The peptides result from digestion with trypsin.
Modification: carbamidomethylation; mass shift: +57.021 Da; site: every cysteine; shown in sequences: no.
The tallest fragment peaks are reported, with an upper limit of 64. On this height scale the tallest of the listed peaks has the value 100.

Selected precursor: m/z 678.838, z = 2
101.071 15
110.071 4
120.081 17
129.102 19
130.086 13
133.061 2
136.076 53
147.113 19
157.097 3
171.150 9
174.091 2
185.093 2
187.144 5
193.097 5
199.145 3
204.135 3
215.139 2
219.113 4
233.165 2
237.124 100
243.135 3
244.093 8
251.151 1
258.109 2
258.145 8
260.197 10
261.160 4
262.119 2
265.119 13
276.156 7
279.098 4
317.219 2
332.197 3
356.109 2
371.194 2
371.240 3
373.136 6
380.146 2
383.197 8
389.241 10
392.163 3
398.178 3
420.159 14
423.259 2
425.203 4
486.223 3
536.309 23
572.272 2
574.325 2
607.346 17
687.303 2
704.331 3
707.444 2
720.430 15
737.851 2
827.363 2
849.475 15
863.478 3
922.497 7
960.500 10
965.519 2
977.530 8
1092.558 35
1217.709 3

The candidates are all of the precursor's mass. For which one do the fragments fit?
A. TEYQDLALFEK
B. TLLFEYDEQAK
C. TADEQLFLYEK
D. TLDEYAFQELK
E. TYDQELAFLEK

E.

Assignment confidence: 0.99
Assignments:
m/z 237.124: a(2)
m/z 136.076: Imm-Y
m/z 1092.558: y(9)
m/z 536.309: y(4)
m/z 129.102: y(1)-H2O
m/z 147.113: y(1)
m/z 120.081: Imm-F
m/z 607.346: y(5)
m/z 101.071: Imm-Q
m/z 720.430: y(6)
m/z 849.475: y(7)
m/z 265.119: b(2)
m/z 130.086: y(1)-NH3
m/z 389.241: y(3)
m/z 960.500: y(8)-NH3
m/z 244.093: int(DQ)
m/z 258.145: y(2)-H2O
m/z 977.530: y(8)
m/z 276.156: y(2)
m/z 373.136: int(DQE)
m/z 219.113: int(AF)
m/z 261.160: int(FL)
m/z 279.098: int(YD)
m/z 332.197: int(LAF)
m/z 486.223: int(DQEL)
m/z 243.135: int(EL)
m/z 258.109: int(QE)
m/z 215.139: int(EL-CO)
m/z 371.194: int(QEL)
m/z 380.146: b(3)
m/z 233.165: int(FL-CO)